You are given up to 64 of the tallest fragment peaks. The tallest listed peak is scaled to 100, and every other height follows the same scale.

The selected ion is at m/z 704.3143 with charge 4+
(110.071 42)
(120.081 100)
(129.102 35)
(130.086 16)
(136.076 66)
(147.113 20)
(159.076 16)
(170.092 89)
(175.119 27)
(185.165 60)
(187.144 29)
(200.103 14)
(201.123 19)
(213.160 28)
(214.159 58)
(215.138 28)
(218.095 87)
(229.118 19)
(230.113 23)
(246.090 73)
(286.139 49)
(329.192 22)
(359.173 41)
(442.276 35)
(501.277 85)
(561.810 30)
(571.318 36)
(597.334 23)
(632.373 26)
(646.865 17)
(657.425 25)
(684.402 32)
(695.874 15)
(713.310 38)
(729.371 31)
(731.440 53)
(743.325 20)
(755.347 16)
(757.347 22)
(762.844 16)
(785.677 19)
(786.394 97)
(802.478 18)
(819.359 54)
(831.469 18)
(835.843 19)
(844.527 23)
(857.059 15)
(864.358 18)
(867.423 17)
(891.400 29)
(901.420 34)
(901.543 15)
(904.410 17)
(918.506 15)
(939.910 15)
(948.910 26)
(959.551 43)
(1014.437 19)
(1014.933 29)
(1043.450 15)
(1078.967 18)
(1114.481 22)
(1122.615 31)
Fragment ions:
  175.119 y1
  501.277 y4
  729.371 y6
  786.394 y7
  901.420 y8
  948.910 y18^2+
  1014.437 y19^2+
  246.090 b2
  359.173 b3
  939.910 y18-H2O^2+
  218.095 a2
  200.103 internal-GAA
  230.113 internal-TGA
  1014.933 y19^2+ isotope
Peptide matches:
  NMITGAAQMDGAILVC(+57.02)SAADGPMPQTR, carrying a calcium ion in place of two protons (+37.947 Da) at an undetermined site - 40%
Measured neutral mass: 2813.228 Da

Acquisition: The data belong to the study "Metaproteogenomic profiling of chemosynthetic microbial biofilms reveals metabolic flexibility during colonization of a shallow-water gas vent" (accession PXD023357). Conditions of this sample: organism: microbial mat metagenome (Epsilon- and Gammaproteobacteria); material: filamentous microbial biofilm; setting: shallow-water marine gas vent, about 3 m depth; extract: total protein, Laemmli buffer and urea, in-gel trypsin digest; method: label-free nanoLC-MS/MS, C18, Q Exactive HF, data-dependent acquisition. The proteins were cleaved with trypsin.